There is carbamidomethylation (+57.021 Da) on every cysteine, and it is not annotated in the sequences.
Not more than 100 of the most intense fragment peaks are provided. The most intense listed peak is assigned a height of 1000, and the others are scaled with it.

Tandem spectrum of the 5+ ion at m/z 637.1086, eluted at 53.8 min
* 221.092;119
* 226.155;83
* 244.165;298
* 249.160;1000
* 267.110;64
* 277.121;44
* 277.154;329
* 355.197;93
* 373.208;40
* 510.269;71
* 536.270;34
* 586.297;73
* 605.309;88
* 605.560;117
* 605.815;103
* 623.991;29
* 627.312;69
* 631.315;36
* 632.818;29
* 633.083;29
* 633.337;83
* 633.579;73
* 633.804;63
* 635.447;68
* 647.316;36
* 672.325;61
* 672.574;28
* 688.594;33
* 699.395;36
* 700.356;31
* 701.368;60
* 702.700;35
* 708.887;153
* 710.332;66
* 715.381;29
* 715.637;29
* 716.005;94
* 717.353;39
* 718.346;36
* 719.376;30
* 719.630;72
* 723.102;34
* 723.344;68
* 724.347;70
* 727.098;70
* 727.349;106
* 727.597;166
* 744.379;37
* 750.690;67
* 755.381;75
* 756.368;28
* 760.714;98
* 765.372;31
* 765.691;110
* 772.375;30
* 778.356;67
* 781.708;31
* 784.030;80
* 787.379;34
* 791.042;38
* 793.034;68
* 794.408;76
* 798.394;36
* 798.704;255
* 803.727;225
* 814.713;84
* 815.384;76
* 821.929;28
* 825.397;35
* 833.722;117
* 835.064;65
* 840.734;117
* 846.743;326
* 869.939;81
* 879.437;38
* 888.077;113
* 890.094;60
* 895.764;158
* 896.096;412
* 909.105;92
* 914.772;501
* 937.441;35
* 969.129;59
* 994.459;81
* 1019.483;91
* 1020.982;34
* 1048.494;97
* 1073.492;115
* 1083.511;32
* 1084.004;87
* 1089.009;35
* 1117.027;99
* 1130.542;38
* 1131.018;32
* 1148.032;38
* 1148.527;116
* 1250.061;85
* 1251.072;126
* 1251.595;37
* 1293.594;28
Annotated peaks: 226.155 y2-H2O | 244.165 y2 | 249.160 a2 | 277.154 b2 | 355.197 y3-H2O | 373.208 y3 | 510.269 y4 | 760.714 y18³⁺ | 803.727 y19³⁺ | 821.929 y13²⁺ | 846.743 y20³⁺ | 895.764 y21³⁺ | 896.096 y21³⁺ M+1 | 914.772 y22³⁺ | 969.129 y23³⁺
Sequence: YLYGFEEYCRSANIQFRTVHHHEPK
Reliability: fairly confident
Molecular formula: C144H205N41O40S
Monoisotopic mass: 3180.4988 Da
Precursor error: +2.4 ppm
Organism: Homo sapiens
Observed mass: 3180.507 Da
Order not fixed by the main ion series: Y1-L2, Y8-A12, N13-H21, P24-K25

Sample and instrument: The sample was sourced from Homo sapiens. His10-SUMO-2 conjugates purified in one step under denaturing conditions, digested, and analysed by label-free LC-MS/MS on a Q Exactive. Recorded for this sample: strain: U2OS; treatment: hydroxyurea; time: 2 h; extract: His10-SUMO-2 conjugate purification (denaturing). The peptides result from digestion with trypsin. How were the ions fragmented? By HCD.